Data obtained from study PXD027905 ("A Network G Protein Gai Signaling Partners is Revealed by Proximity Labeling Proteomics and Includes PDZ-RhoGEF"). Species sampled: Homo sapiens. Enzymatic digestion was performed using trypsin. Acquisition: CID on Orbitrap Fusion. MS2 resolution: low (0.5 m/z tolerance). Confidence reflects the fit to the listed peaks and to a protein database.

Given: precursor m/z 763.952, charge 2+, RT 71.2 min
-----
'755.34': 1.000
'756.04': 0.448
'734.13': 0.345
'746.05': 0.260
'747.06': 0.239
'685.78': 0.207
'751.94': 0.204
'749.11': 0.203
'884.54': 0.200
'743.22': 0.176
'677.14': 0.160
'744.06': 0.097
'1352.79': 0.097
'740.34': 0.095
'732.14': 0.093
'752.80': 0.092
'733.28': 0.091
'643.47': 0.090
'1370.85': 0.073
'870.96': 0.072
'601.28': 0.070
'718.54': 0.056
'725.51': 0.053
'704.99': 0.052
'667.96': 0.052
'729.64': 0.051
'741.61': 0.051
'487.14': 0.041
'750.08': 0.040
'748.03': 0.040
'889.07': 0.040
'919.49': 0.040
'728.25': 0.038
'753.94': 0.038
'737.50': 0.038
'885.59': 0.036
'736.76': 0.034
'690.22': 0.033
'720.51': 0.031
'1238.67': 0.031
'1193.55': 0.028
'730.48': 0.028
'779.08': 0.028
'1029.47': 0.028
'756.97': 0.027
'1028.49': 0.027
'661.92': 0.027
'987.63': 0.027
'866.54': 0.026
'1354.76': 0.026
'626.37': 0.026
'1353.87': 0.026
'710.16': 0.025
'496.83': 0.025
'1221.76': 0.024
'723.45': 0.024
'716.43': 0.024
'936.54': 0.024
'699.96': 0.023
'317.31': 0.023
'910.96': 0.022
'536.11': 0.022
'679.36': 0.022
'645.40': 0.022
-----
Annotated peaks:
mz,ion
716.43,y6
884.54,y8
317.31,b1
487.14,b3
643.47,b4
740.34,b5
1238.67,b10
1352.79,b11
677.14,b11^2
866.54,y8-18
626.37,b4-17
723.45,b5-17
1221.76,b10-17
755.34,parent-18^2
885.59,y8 M+1
1353.87,b11 M+1
Sequence: (tmt)-SAVRPASLNLNR (confidence 99%)
Mods: a TMT 6/10/11-plex tag on the N-terminus; Monoisotopic mass: 1525.8892 Da; Backbone bonds with an ion: 7 of 11; Protein's organism: Homo sapiens; Measured neutral mass: 1525.889 Da; Residues whose order the peaks leave open: A2-V3, S7-L10